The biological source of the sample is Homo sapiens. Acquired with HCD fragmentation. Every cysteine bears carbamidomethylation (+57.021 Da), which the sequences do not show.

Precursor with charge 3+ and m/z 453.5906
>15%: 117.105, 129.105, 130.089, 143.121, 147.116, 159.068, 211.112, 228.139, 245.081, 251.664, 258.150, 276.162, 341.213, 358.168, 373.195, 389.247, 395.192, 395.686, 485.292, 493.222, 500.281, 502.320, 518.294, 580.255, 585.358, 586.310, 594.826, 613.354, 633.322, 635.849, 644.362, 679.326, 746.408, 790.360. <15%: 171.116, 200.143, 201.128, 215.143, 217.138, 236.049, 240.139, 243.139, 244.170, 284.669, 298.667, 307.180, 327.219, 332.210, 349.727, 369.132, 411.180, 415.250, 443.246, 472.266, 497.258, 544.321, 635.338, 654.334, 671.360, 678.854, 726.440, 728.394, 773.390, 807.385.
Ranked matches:
* [Acetyl]-KKTGRLDELEK (0.90)
Chemical formula: C58H103N17O20; Intensity explained: 33%; Cleavages seen: 7 of 10; Protein: Mothers against decapentaplegic homolog 2 (SMAD2, Q15796); Species: Homo sapiens; Measured neutral mass: 1357.750 Da
Fragment assignments:
  129.105 y1-H2O
  130.089 y1-NH3
  143.121 a1
  147.116 y1
  171.116 b1
  258.150 y2-H2O
  276.162 y2
  327.219 int. GRL
  358.168 int. LDE
  389.247 y3
  443.246 y7-NH3++
  500.281 y4-H2O
  518.294 y4
  633.322 y5
  728.394 y6-H2O
  746.408 y6